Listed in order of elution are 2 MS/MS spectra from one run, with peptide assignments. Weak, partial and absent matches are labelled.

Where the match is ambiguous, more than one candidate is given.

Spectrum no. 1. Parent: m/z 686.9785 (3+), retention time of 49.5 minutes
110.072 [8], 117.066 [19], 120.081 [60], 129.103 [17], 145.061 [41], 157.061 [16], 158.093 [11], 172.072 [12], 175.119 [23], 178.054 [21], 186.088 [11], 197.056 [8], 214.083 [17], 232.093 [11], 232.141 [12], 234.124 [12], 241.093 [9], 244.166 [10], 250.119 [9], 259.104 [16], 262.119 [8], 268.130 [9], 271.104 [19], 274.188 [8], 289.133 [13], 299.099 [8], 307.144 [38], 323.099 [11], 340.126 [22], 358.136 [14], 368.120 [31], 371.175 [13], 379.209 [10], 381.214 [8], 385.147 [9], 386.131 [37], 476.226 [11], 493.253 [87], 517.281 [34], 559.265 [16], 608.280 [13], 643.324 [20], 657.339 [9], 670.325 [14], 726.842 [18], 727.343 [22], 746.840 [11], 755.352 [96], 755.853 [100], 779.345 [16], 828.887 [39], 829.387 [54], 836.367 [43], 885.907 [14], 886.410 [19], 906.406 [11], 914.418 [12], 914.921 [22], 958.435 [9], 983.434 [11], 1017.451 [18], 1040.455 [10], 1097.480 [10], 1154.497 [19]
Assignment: no peptide assigned

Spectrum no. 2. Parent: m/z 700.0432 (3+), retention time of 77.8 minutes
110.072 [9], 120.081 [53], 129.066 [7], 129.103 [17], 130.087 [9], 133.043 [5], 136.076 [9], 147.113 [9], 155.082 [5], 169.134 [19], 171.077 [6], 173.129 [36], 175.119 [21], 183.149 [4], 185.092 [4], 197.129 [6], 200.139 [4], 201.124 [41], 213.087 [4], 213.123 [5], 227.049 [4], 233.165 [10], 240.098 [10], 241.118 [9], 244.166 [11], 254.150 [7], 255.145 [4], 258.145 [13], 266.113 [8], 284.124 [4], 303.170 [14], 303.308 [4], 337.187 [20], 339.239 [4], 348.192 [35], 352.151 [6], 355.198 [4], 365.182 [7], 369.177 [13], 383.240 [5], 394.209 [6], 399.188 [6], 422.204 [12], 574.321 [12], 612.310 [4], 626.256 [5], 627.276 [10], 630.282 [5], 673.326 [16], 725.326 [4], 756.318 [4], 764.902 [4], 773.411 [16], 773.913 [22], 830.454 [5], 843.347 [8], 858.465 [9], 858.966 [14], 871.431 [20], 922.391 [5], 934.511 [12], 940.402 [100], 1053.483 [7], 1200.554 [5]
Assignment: no reliable match

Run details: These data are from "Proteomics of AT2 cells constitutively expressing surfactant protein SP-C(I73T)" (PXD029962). The analysed material came from Mus musculus. AT2 cells isolated, proteins extracted by MPLEx, reduced, alkylated, trypsin digested, C18 desalted; nanoLC (70 cm C18) on Q Exactive HF-X, data-dependent HCD, label-free. Conditions of this sample: strain: C57BL/6J; material: isolated lung alveolar type 2 cells; genotype: Sftpc I73T knock-in with Emc3 deletion in AT2 cells (I73T/CreERT;Emc3 flox/flox). The protein sample was treated with trypsin for digestion. Which fragmentation method? HCD.